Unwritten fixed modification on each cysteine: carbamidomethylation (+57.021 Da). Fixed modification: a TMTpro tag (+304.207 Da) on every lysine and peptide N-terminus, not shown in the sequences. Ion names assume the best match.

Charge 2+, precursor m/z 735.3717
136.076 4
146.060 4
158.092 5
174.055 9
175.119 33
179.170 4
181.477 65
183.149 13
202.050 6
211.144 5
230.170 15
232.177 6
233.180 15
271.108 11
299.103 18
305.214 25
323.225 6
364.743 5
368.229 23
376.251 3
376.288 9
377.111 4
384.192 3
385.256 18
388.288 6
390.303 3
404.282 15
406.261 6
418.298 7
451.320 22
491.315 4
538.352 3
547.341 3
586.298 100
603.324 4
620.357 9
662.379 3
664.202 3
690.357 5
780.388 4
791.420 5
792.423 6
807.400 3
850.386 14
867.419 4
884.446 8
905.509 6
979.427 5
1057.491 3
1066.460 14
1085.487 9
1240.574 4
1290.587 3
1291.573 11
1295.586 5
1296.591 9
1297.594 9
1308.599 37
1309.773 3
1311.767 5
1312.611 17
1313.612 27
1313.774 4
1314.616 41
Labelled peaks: 175.119: y1, 385.256: y3, 603.324: y4, 690.357: y5, 850.386: y6, 979.427: y7, 1066.460: y8, 404.282: b1, 491.315: b2, 620.357: b3, 780.388: b4, 867.419: b5, 1085.487: b6, 158.092: y1-NH3, 368.229: y3-NH3, 586.298: y4-NH3, 376.288: a1, 1057.491: a6, 377.111: SEC internal, 305.214: tag ion
Likeliest peptide: VSECSW(diox)PIR (good)
Modifications: dioxidation on W6
Elemental formula: C57[13C]7H101N15[15N]2O20S
Explained intensity: 40%
Bonds covered: 7 of 8

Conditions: The study covers Homo sapiens and Mus musculus. Experimental condition: run type: fraction series; material: hippocampus; tmt channels: wild type and Crbn knockout mice (4 each); fraction: 10. Proteolysis: trypsin. For these measurements the instrument was Orbitrap Eclipse and fragmentation was done by HCD.